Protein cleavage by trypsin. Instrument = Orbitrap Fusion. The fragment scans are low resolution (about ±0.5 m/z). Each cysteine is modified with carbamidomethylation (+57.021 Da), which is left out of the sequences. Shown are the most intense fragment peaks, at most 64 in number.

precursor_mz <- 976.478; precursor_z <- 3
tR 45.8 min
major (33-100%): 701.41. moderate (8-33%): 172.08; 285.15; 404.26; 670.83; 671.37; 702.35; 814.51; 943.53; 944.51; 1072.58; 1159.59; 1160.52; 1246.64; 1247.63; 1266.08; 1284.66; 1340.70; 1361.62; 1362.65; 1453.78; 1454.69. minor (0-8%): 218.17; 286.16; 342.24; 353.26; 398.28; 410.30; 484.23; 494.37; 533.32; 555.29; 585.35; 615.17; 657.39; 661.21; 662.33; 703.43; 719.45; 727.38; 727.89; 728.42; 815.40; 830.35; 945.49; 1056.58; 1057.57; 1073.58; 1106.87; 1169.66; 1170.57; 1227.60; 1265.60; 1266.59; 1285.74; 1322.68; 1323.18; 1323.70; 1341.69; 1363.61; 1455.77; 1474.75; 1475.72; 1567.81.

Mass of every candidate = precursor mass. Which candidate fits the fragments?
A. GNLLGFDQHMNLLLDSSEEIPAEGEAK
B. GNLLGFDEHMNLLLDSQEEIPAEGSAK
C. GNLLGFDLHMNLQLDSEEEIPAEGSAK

The answer is A, GNLLGFDQHMNLLLDSSEEIPAEGEAK. Matched b and y ions by option: 21 for A, 11 for B and 13 for C.

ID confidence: 99%
Peak labels: [(218.17, "y2"), (404.26, "y4"), (533.32, "y5"), (701.41, "y7"), (814.51, "y8"), (943.53, "y9"), (1072.58, "y10"), (1159.59, "y11"), (1246.64, "y12"), (1361.62, "y13"), (1474.75, "y14"), (1266.08, "y23(2+)"), (172.08, "b2"), (285.15, "b3"), (398.28, "b4"), (1227.60, "b11"), (1340.70, "b12"), (670.83, "b12(2+)"), (1453.78, "b13"), (727.38, "b13(2+)"), (1057.57, "b19(2+)"), (585.35, "b6-NH3"), (702.35, "y7 13C"), (815.40, "y8 13C"), (944.51, "y9 13C"), (1073.58, "y10 13C"), (1160.52, "y11 13C"), (1247.63, "y12 13C"), (1341.69, "b12 13C"), (1362.65, "y13 13C"), (1454.69, "b13 13C"), (1475.72, "y14 13C")]